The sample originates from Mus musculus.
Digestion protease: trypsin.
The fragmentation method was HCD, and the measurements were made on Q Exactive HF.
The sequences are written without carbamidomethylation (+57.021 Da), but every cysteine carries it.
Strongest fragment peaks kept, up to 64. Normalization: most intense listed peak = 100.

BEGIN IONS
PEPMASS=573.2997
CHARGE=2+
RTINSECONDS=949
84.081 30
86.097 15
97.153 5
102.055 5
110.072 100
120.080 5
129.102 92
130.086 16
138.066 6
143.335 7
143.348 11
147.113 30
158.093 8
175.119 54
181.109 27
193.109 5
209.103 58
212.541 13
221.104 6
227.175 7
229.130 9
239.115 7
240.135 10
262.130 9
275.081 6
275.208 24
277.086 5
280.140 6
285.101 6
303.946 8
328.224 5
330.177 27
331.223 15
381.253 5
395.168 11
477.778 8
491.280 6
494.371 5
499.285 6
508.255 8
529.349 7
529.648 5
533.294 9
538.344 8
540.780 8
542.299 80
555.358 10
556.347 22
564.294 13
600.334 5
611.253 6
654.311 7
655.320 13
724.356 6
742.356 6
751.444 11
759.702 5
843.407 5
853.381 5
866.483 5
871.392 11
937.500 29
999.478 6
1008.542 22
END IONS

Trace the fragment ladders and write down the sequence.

Precursor at m/z 573.2997 and 2+, hence neutral mass 1144.585 Da.

y series (read from the C-terminus; start 19.018, water plus a proton):
y1 147.113: +128.095 = K
y2 275.208: +128.095 = K
y4 491.280: +216.072 = perhaps D + T, or E + S (order unknown)
y6 751.444: +260.164 = perhaps F + L/I (order unknown)
y8 937.500: +186.056 = perhaps A + D, or E + G (order unknown)
y9 1008.542: +71.042 = A
Whole peptide (MH+) minus the last y ion: 137.05 = H

b series from the N-terminal end, starting value H+ (1.007):
b2 209.103: +208.096 = perhaps A + H (order unknown)
b3 280.140: +71.037 = A
b4 395.168: +115.028 = D
b5 508.255: +113.087 = L/I
b6 655.320: +147.065 = F
b7 742.356: +87.036 = S
b8 871.392: +129.036 = E
b9 999.478: +128.086 = K
Mass difference, last b ion to MH+ minus H2O: 128.10 = K

Matched peptide: HAADIFSEKK. Calculated mass: 1144.588 Da. The masses do not tell L from I, so that choice is not read from the ladders.

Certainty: 99%
Fragment matches: 84.081 K-NH3 immonium, 86.097 L/I immonium, 102.055 E immonium, 110.072 H immonium, 120.080 F immonium, 129.102 y1-H2O+, 130.086 y1-NH3+, 147.113 y1+, 181.109 a2+, 209.103 b2+, 262.130 b3-H2O+, 275.208 y2+, 280.140 b3+, 395.168 b4+, 491.280 y4+, 508.255 b5+, 564.294 precursor-H2O++, 655.320 b6+, 742.356 b7+, 751.444 y6+, 853.381 b8-H2O+, 871.392 b8+, 937.500 y8+, 999.478 b9+, 1008.542 y9+